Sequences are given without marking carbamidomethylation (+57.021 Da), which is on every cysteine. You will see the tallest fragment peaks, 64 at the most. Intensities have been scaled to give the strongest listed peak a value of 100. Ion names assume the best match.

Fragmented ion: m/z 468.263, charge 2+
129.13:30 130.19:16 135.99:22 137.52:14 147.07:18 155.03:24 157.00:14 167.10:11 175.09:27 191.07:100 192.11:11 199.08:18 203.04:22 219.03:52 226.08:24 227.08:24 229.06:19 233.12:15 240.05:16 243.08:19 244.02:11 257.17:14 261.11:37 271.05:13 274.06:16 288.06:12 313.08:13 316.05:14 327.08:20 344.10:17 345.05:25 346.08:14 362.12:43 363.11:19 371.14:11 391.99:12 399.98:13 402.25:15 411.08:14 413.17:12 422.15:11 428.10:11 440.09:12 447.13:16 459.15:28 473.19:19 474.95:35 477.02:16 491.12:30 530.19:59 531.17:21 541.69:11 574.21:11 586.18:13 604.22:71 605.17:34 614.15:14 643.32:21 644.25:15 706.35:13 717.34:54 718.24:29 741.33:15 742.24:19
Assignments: 147.07 -> y1 +K | 261.11 -> y2 +N | 362.12 -> y3 +T | 491.12 -> y4 +E | 604.22 -> y5 +L | 717.34 -> y6 +I | 219.03 -> b2 +AF | 574.21 -> b5 +ILE | 243.08 -> y2-H2O | 344.10 -> y3-H2O | 473.19 -> y4-H2O | 191.07 -> a2 | 459.15 -> precursor-H2O++ | 605.17 -> y5 isotope | 718.24 -> y6 isotope
Match: AFILETNK (confidence 0.99)
Elemental formula: C43H70N10O13 | Monoisotopic mass: 934.5124 Da | Explained intensity: 40% | Backbone bonds with an ion: 6 of 7 | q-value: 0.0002 | Protein match: ATP-grasp domain-containing protein (Tery_2975, Q110E1) | Residues: 84-91 | Organism: Trichodesmium erythraeum | Observed mass: 934.511 Da

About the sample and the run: Source species: Trichodesmium erythraeum IMS101. Experimental condition: strain: IMS101. Protease for the digest: trypsin. The instrument was Orbitrap Fusion. Fragment m/z values are accurate only to about 0.5.